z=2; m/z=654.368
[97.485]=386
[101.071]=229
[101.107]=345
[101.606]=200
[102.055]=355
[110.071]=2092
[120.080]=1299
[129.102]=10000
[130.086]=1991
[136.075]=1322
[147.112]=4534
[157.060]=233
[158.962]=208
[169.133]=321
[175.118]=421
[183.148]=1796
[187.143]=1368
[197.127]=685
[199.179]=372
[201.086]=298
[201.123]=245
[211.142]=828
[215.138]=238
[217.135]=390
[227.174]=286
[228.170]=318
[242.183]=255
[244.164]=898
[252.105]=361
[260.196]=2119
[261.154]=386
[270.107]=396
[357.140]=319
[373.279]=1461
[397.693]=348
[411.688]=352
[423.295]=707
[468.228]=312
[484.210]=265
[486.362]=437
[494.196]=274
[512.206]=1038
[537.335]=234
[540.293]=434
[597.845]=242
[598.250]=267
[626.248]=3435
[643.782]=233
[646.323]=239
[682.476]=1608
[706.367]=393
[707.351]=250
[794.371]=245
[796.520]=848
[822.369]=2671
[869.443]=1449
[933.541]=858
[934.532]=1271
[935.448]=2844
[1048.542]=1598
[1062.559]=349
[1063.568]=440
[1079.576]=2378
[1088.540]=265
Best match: [Acetyl]-ASSSHNPVILLK
Match probability: 99%
Formula: C58H98N16O18; Source protein: Elongator complex protein 5 (IKI1, P38874); Organism: Saccharomyces cerevisiae
Peaks accounted for:
m/z 101.107: immonium K
m/z 110.071: immonium H
m/z 129.102: y1-H2O
m/z 130.086: y1-NH3
m/z 147.112: y1
m/z 169.133: int(PV-CO)
m/z 197.127: int(PV)
m/z 199.179: int(IL-CO)
m/z 201.086: b2
m/z 227.174: int(IL)
m/z 242.183: y2-H2O
m/z 252.105: int(HN)
m/z 260.196: y2
m/z 270.107: b3-H2O
m/z 357.140: b4-H2O
m/z 373.279: y3
m/z 411.688: b8 2+
m/z 423.295: int(PVIL)
m/z 468.228: b9 2+
m/z 484.210: a5
m/z 486.362: y4
m/z 494.196: b5-H2O
m/z 512.206: b5
m/z 597.845: y11 2+
m/z 598.250: a6
m/z 626.248: b6
m/z 682.476: y6
m/z 794.371: a8
m/z 796.520: y7
m/z 822.369: b8
m/z 935.448: b9
m/z 1048.542: b10

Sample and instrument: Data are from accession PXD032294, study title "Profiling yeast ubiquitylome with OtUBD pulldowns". Sample organism: Saccharomyces cerevisiae. Digestion of the proteins employed trypsin. The instrument used was Q Exactive.